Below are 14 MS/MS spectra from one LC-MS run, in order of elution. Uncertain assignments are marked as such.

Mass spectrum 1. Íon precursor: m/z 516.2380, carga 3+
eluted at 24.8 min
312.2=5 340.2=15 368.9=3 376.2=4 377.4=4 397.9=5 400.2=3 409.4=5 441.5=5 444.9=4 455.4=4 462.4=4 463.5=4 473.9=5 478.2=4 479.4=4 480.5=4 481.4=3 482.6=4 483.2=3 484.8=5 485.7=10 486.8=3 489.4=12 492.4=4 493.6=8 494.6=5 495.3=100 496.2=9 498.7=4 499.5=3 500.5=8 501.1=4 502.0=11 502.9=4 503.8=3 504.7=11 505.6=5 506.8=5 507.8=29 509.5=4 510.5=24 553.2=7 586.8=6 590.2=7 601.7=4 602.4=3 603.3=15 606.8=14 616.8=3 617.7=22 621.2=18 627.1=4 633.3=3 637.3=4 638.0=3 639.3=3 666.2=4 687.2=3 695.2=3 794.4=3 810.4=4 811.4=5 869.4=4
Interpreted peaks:
y2 312.2
prec-H2O³⁺ 510.5
b2 553.2
y4 590.2
y6 794.4
b5 810.4
Peptide call: [+229.1629]-YC[+57.0215]LSGM[+15.9949]YDHR
Match probability: 0.70
Alternative assignments: -

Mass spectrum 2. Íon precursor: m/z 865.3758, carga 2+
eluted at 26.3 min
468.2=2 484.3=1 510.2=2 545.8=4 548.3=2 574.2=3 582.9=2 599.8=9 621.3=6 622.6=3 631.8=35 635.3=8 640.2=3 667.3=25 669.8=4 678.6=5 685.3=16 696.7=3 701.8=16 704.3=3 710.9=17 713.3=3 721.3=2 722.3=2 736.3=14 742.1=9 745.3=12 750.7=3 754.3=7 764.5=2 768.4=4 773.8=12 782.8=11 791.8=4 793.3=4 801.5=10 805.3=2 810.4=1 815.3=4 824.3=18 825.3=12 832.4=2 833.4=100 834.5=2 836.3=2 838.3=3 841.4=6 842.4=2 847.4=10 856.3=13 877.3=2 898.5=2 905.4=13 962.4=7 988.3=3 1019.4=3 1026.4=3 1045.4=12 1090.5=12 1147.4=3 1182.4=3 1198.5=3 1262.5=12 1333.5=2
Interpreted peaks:
y5 468.2
b4 548.3
b12²⁺ 631.8
y7 640.2
b5-H2O 667.3
b5 685.3
b14²⁺ 710.9
y9 768.4
b16²⁺ 782.8
y10 825.3
prec-H2O²⁺ 856.3
b7 905.4
b8 962.4
y11 988.3
b9 1019.4
y12 1045.4
b10 1090.5
b11 1147.4
y13 1182.4
b12 1262.5
b13 1333.5
Peptide call: [+229.1629]-GM[+15.9949]GGHGYGGAGDASSGF
Match probability: 0.99
Alternative assignments: -
Elemental formula: C69[13C]4H105N20[15N]O26S | Explained intensity: 40% | Cleavage: one end was not made by the enzyme | Order taken from the database: G1-G4, S15-G16

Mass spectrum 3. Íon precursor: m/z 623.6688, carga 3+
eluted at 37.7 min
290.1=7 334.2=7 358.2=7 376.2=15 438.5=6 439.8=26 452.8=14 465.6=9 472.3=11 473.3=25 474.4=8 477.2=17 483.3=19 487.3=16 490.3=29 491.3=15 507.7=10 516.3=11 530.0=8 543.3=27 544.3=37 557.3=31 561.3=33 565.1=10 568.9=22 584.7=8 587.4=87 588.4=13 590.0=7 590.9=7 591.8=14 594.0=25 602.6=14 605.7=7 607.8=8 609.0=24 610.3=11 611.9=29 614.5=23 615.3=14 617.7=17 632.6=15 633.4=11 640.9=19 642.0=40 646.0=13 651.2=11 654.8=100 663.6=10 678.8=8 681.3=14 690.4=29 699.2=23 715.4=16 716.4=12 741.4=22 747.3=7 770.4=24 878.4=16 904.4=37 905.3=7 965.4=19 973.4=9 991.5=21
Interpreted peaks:
y1 376.2
y6²⁺ 439.8
b7²⁺ 452.8
y2-H2O 472.3
y7²⁺ 483.3
y2 490.3
b3 516.3
y3-H2O 543.3
y3-NH3 544.3
y3 561.3
b9-H2O²⁺ 568.9
b4 587.4
b4+i 588.4
y4-NH3 615.3
prec-H2O³⁺ 617.7
y10²⁺ 642.0
b11²⁺ 654.8
b12-H2O²⁺ 681.3
b12²⁺ 690.4
y5 715.4
b6 or y12²⁺ 741.4
b13²⁺ 747.3
y6 878.4
b7 904.4
b7+i 905.3
y7 965.4
b8-H2O 973.4
b8 991.5
Peptide call: [+229.1629]-TGQAPGYSYT[-18.0106]AANK[+229.1629]
Match probability: 0.75
Alternative assignments: [+229.1629]-TGQAPGYS[-18.0106]YTAANK[+229.1629] (0.10)

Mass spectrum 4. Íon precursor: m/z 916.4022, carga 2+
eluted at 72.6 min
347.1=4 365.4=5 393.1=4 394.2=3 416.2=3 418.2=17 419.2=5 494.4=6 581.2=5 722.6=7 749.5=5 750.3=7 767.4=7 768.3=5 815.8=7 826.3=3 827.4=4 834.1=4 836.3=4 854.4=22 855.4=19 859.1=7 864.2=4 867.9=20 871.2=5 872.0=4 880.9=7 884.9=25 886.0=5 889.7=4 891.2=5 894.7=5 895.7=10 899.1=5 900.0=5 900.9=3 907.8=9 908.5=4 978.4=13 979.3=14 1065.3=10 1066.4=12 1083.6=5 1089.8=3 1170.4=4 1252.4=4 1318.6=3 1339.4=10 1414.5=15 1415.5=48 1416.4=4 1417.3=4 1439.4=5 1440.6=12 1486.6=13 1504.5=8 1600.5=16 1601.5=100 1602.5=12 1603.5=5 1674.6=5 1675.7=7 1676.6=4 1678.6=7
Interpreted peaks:
y3 347.1
a1 365.4
b1 393.1
y4 418.2
y4+i 419.2
b2 494.4
b3 581.2
b4-H2O 749.5
b4 767.4
b4+i 768.3
a5 826.3
b5-H2O 836.3
b5 854.4
y8-NH3 864.2
y9 978.4
y10 1065.3
b10 1414.5
y13 1439.4
b12 1600.5
Peptide call: [+229.1629]-YTSWSPMGC[+57.0215]DAN[+0.9840]GR
Match probability: 0.95
Alternative assignments: -
Elemental formula: C74[13C]4H115N20[15N]O26S2 | Explained intensity: 25% | Order taken from the database: P6-D10, G13-R14

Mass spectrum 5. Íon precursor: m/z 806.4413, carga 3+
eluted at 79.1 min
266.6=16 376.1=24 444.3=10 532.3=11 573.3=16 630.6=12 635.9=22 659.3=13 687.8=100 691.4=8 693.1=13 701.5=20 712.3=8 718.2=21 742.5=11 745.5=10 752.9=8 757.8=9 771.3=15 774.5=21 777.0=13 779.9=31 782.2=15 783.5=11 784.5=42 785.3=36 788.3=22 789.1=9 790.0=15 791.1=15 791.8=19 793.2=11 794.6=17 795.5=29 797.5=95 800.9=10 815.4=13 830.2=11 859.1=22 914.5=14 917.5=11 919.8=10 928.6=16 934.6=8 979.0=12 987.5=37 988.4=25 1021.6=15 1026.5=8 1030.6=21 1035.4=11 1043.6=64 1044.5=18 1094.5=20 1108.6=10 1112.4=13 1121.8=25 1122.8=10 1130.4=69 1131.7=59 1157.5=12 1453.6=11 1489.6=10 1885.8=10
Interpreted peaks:
y2²⁺ 266.6
y1 376.1
b2 444.3
y2 532.3
b3 573.3
b9²⁺ 635.9
y10²⁺ 687.8
b10²⁺ 693.1
b4 701.5
y4 718.2
b11²⁺ 742.5
y11²⁺ 745.5
b12-H2O²⁺ 777.0
b5-H2O 797.5
b5 815.4
y13²⁺ 859.1
y6-NH3 917.5
b6 928.6
y15²⁺ 987.5
b16²⁺ 1021.6
b7-NH3 1026.5
b7 1043.6
b7+i 1044.5
b8 1157.5
y11 1489.6
b15 1885.8
Peptide call: [+229.1629]-TIEQNIN[+0.9840]NLNVSEADRK[+229.1629]
Match probability: 0.99
Alternative assignments: -
Elemental formula: C96[13C]8H175N27[15N]2O36 | Explained intensity: 47% | Order taken from the database: T1-I2, S12-E13, A14-D15

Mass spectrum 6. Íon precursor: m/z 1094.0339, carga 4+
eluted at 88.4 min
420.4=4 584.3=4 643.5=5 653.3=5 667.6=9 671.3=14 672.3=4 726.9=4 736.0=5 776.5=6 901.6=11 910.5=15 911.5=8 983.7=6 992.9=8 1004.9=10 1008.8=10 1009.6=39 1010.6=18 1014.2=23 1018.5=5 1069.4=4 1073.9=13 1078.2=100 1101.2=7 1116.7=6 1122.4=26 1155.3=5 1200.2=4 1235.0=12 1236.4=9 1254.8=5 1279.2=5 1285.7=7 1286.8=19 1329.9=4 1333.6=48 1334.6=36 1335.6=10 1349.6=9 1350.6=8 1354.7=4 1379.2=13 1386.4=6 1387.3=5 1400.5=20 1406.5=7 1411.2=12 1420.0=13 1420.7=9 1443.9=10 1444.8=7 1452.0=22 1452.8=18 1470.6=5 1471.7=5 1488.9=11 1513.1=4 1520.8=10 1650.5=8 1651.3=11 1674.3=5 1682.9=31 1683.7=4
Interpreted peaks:
b5-H2O 653.3
y12²⁺ 667.6
b5 671.3
y13²⁺ 736.0
y7 776.5
y16²⁺ 901.6
b8 910.5
b8+i 911.5
b9 1009.6
b9+i 1010.6
b28³⁺ 1014.2
y9 1018.5
y11 1236.4
b25²⁺ 1329.9
y12 1333.6
y12+i 1334.6
b26²⁺ 1386.4
y26²⁺ 1411.2
b27²⁺ 1452.0
y13 1470.6
y13+i 1471.7
Peptide call: [+229.1629]-SGPLSPAAVPGNQM[+15.9949]PPRPPSGQSDSIMHPSMNQSSIAQDR isolated at M+1
Match probability: 0.80
Alternative assignments: [+229.1629]-SGPLSPAAVPGNQMPPRPPSGQSDSIM[+15.9949]HPSMNQSSIAQDR isolated at M+1 (0.05)

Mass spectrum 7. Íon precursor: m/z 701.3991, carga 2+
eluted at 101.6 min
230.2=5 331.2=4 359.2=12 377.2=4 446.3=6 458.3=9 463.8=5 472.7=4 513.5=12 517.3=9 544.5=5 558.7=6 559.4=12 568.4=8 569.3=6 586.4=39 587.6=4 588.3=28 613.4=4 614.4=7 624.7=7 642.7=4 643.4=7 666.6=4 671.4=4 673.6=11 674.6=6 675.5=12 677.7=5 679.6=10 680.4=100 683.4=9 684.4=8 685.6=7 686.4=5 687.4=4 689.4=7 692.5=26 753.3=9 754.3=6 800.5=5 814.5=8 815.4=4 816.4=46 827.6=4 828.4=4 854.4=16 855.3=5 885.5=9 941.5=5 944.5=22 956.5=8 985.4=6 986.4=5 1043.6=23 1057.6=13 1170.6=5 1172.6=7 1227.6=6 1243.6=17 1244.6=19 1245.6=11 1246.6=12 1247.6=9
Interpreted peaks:
a1 331.2
b1 359.2
b2 446.3
y4 458.3
y10-H2O²⁺ 513.5
b3 517.3
y5-H2O 568.4
y5 586.4
b4 588.3
b5-H2O 683.4
prec-H2O²⁺ 692.5
y7 814.5
y7+i 815.4
b6 816.4
y8 885.5
b7 944.5
y9 956.5
y10 1043.6
b8 1057.6
b9 1170.6
b10 1227.6
Peptide call: [+229.1629]-ESAAIN[+0.9840]QILGR
Match probability: 0.99
Alternative assignments: -
Elemental formula: C57[13C]4H105N16[15N]O20 | Explained intensity: 43% | Order taken from the database: I5-N6

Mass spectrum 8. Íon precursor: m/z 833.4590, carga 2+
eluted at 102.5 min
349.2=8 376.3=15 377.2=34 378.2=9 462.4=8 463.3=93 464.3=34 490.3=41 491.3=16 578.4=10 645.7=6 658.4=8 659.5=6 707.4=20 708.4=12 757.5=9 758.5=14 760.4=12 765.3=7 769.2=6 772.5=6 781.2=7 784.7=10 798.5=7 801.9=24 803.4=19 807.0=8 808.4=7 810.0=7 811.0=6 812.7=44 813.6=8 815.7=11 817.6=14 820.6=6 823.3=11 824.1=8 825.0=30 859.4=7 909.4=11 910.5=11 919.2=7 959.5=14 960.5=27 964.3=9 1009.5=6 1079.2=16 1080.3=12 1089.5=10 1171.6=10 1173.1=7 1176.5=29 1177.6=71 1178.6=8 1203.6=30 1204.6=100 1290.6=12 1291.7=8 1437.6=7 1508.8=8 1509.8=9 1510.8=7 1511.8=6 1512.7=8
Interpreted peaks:
a1 349.2
y1 376.3
b1 377.2
b1+i 378.2
a2 462.4
y2 463.3
y2+i 464.3
b2 490.3
b2+i 491.3
y3 578.4
b4 658.4
y4 707.4
y4+i 708.4
b5 757.5
y6 909.4
b7 959.5
y9 1176.5
b9 1203.6
b10 1290.6
b10+i 1291.7
Peptide call: [+229.1629]-FLPAVSDEN[+0.9840]SK[+229.1629]
Match probability: 0.99
Alternative assignments: -
Elemental formula: C69[13C]8H122N14[15N]2O24 | Explained intensity: 40% | Order taken from the database: P3-A4, S6-D7

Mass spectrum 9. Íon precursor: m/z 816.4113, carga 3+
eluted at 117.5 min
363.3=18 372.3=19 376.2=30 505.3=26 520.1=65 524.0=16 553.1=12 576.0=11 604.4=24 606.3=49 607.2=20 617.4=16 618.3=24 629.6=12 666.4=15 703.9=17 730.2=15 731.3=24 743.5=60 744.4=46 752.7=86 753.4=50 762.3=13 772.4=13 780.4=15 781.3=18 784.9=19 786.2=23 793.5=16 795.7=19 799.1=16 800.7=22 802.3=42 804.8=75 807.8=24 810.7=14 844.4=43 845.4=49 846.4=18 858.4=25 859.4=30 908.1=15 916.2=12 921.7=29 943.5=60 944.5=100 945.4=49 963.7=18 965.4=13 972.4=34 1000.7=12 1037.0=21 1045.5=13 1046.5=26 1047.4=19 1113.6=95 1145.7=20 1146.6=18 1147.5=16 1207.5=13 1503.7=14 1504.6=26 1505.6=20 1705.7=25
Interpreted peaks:
y4²⁺ 372.3
y1 376.2
y2 505.3
y7²⁺ 524.0
y3 606.3
y3+i 607.2
b3 617.4
y10²⁺ 703.9
y4 743.5
y11²⁺ 752.7
b12²⁺ 795.7
y12²⁺ 802.3
prec-H2O³⁺ 810.7
b5 845.4
b5+i 846.4
y5 858.4
y13²⁺ 859.4
y14²⁺ 916.2
b14²⁺ 921.7
b6 944.5
b6+i 945.4
y15²⁺ 965.4
b15²⁺ or y6-NH3 972.4
y16²⁺ 1045.5
y7 1046.5
y7+i 1047.4
y11 1503.7
Peptide call: [+229.1629]-QC[+57.0215]VIN[+0.9840]VPSLC[+57.0215]GMDHTEK[+229.1629]
Match probability: 0.45
Alternative assignments: -

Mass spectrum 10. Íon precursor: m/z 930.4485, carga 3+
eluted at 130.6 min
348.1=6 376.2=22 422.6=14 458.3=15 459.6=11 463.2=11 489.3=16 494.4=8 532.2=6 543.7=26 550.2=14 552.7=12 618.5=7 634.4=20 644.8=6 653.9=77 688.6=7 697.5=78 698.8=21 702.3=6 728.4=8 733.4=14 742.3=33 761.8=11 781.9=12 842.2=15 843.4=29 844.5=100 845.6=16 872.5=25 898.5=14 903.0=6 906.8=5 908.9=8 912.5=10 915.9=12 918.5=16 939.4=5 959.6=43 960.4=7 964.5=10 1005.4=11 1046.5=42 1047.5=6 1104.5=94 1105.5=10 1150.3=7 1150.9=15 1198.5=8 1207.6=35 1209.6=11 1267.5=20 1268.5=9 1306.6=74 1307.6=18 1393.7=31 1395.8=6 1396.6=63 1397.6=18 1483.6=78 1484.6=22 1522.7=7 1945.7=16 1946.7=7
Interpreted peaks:
y1 376.2
y5²⁺ 422.6
b2 458.3
y2 489.3
b8²⁺ 552.7
y3 618.5
b9²⁺ 634.4
y9-H2O²⁺ 644.8
y9²⁺ 653.9
y10-H2O²⁺ 688.6
y10²⁺ 697.5
b10²⁺ 698.8
b4 702.3
b11-H2O²⁺ 733.4
b11²⁺ 742.3
y11²⁺ 761.8
b12-H2O²⁺ 781.9
y12²⁺ 843.4
y5 844.5
y5+i 845.6
b13²⁺ 872.5
b14-H2O²⁺ 906.8
b14²⁺ 915.9
y6 959.6
y6+i 960.4
b15-H2O²⁺ 964.5
b7 1005.4
y7 1046.5
y7+i 1047.5
b8 1104.5
b8+i 1105.5
b18²⁺ 1150.9
b19-H2O²⁺ 1198.5
b19²⁺ 1207.6
y8 1209.6
b9 1267.5
b9+i 1268.5
y9 1306.6
y9+i 1307.6
y10 1393.7
b10 1396.6
b10+i 1397.6
b11 1483.6
b11+i 1484.6
y11 1522.7
b15 1945.7
b15+i 1946.7
Peptide call: [+229.1629]-PMPM[+15.9949]DTSVYESPYSDPEELK[+229.1629]
Match probability: 0.80
Alternative assignments: [+229.1629]-PM[+15.9949]PMDTSVYESPYSDPEELK[+229.1629] (0.15)

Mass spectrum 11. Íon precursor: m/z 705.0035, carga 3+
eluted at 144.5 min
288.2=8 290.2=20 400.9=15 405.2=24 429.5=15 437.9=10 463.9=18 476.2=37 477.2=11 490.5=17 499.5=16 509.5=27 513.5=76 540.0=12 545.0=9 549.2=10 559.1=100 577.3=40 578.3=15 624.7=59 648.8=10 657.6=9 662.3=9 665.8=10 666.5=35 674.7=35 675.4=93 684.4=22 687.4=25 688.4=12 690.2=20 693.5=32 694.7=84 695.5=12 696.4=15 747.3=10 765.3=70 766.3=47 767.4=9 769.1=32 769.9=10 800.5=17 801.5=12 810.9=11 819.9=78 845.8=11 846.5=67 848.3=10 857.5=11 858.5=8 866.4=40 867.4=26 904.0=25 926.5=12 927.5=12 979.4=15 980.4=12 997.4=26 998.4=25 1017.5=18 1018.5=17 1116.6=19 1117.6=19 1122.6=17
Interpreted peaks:
y2 290.2
y3 405.2
y4 476.2
y4+i 477.2
y9²⁺ 499.5
y10²⁺ 549.2
b8²⁺ 559.1
y5 577.3
y5+i 578.3
b9²⁺ 624.7
y12²⁺ 657.6
b10-H2O²⁺ 665.8
b10²⁺ 674.7
b4 687.4
b4+i 688.4
y7-H2O 747.3
y7 765.3
b12²⁺ 769.1
b5 800.5
b13²⁺ 819.9
b6 857.5
y8 866.4
y8+i 867.4
y9 997.4
b7 1017.5
b8 1116.6
Peptide call: [+229.1629]-ITENIGC[+57.0215]VMTGMTADS[+27.9949]R
Match probability: 0.85
Alternative assignments: -
Elemental formula: C82[13C]4H146N23[15N]O31S3 | Explained intensity: 47% | Order taken from the database: I1-N4, G11-M12, S16-R17

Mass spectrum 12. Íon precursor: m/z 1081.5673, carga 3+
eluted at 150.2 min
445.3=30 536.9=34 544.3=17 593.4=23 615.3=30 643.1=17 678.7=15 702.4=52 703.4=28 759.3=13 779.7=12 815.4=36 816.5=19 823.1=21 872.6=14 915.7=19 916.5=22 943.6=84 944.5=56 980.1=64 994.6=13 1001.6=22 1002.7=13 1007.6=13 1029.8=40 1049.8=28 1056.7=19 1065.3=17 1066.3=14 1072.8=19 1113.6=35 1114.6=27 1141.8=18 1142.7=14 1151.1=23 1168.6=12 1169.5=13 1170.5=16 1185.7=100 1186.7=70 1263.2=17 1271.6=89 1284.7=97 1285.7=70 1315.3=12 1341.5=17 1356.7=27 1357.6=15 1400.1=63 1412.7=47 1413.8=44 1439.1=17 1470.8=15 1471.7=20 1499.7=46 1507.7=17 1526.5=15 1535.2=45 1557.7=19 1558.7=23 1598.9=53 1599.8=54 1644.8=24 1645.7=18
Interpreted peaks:
y4 445.3
b8²⁺ 536.9
y5 544.3
b9²⁺ 593.4
y6 615.3
y7 702.4
y7+i 703.4
b5 759.3
y15²⁺ 779.7
y8 815.4
y8+i 816.5
y16²⁺ 823.1
b6 872.6
y9 943.6
y19²⁺ 980.1
b17²⁺ or b7 1001.6
y20²⁺ 1029.8
y10 or b18-H2O²⁺ 1056.7
y11 1113.6
y11+i 1114.6
b20-H2O²⁺ 1141.8
b20²⁺ 1151.1
b9-NH3 1168.6
b9 1185.7
b9+i 1186.7
b22²⁺ 1271.6
b10 1284.7
b10+i 1285.7
b25²⁺ 1400.1
b11 1412.7
b11+i 1413.8
y14 1470.8
b27²⁺ 1499.7
b28²⁺ 1535.2
y15 1557.7
b13 1598.9
b13+i 1599.8
y16 1644.8
y16+i 1645.7
Peptide call: [+229.1629]-VQNTSLEAIVQN[+0.9840]ASSDNQGIQLSAVQAAR
Match probability: 0.30
Alternative assignments: [+229.1629]-VQNTSLEAIVQ[+0.9840]NASSDNQGIQLSAVQAAR (0.25); [+229.1629]-VQNTSLEAIVQNASSDN[+0.9840]QGIQLSAVQAAR (0.20); [+229.1629]-VQNTSLEAIVQNASSDNQ[+0.9840]GIQLSAVQAAR (0.15)

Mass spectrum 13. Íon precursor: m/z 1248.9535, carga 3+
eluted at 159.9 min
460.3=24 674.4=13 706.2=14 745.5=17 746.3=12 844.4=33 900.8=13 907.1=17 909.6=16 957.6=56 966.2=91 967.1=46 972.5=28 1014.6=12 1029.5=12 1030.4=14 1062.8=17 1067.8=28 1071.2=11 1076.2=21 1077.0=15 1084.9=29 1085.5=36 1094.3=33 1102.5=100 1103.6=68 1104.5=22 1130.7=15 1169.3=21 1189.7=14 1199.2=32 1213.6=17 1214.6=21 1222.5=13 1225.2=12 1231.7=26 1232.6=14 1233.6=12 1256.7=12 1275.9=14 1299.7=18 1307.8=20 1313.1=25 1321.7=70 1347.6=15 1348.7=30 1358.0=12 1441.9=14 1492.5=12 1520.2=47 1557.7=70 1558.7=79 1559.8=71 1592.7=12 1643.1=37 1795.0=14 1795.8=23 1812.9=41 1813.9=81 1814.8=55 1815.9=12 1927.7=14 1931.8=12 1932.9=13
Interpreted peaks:
b2 460.3
b4 or y12²⁺ 674.4
y7 706.2
b5 or y21-H2O³⁺ 745.5
b6 844.4
y17²⁺ 907.1
b16²⁺ 966.2
b7 972.5
b17²⁺ 1014.6
b8 1029.5
y20²⁺ 1076.2
y10 1102.5
y10+i 1103.6
b9 1130.7
b21-H2O²⁺ 1189.7
b10-H2O 1213.6
b10-NH3 1214.6
b10 1231.7
b10+i 1232.6
y11 1233.6
y23²⁺ 1256.7
y12 1347.6
y25-H2O²⁺ 1348.7
y25²⁺ 1358.0
y14 1557.7
y14+i 1558.7
b13 1592.7
y17 1812.9
Peptide call: [+229.1629]-DDLTAVQGTTPYTHSNPGTPINMPWLGSTQTGR isolated at M+2
Match probability: 0.55
Alternative assignments: [+229.1629]-DDLTAVQGTTPYTHSN[+0.9840]PGTPINMPWLGSTQTGR isolated at M+1 (0.40)

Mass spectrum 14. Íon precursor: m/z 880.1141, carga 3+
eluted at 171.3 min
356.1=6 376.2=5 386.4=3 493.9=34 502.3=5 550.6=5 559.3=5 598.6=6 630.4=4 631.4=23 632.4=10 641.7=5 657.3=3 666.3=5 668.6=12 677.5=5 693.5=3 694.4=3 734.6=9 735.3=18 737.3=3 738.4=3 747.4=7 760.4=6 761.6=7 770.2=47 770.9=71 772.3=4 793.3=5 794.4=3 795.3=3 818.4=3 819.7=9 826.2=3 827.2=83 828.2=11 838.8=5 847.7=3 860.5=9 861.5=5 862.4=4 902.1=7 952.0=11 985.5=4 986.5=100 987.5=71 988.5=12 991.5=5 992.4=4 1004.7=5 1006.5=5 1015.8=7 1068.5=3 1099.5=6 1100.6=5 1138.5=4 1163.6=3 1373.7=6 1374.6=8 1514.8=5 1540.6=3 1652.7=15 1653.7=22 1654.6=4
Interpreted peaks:
y1 376.2
y7²⁺ 493.9
y4 631.4
y4+i 632.4
b10²⁺ 641.7
b11-H2O²⁺ 668.6
b11²⁺ 677.5
b12²⁺ 735.3
b5 747.4
y5 760.4
b13²⁺ 770.2
b14²⁺ 827.2
b6 860.5
b6+i 861.5
y7 986.5
y7+i 987.5
b7 991.5
b7+i 992.4
b17²⁺ 1004.7
y8 1099.5
b8 1138.5
b14 1652.7
Peptide call: [+229.1629]-N[+0.9840]GMTLLMM[+15.9949]GSADALPEEPSAK[+229.1629]
Match probability: 0.70
Alternative assignments: [+229.1629]-N[+0.9840]GMTLLM[+15.9949]MGSADALPEEPSAK[+229.1629] (0.10)

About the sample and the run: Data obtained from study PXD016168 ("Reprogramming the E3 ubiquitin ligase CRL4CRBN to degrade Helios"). The sample originates from Homo sapiens. The study develops small-molecule molecular glues that reprogram the CRL4-CRBN E3 ligase to degrade the Treg transcription factor Helios. Global proteomics in Jurkat cells treated with DMSO (triplicate) or 1 µM of compound ALV1 or ALV2 for 4 hours assesses degradation selectivity, with all conditions multiplexed in one TMT 11-plex pool analysed as 24 fractions. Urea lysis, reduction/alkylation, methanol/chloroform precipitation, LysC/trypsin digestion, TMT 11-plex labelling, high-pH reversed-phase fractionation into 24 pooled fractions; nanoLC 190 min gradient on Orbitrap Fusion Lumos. Recorded for this sample: run type: fraction series; strain: Jurkat; material: cells; health: T-cell acute lymphoblastic leukemia cell line; time: 4 hours; tmt channels: vehicle (DMSO) x3, ALV1 1 µM, ALV2 1 µM; fraction: 5. The sample was digested using trypsin. MS/MS on Orbitrap Fusion Lumos, fragmentation by CID. Low-resolution MS/MS; allow 0.5 m/z on fragment masses.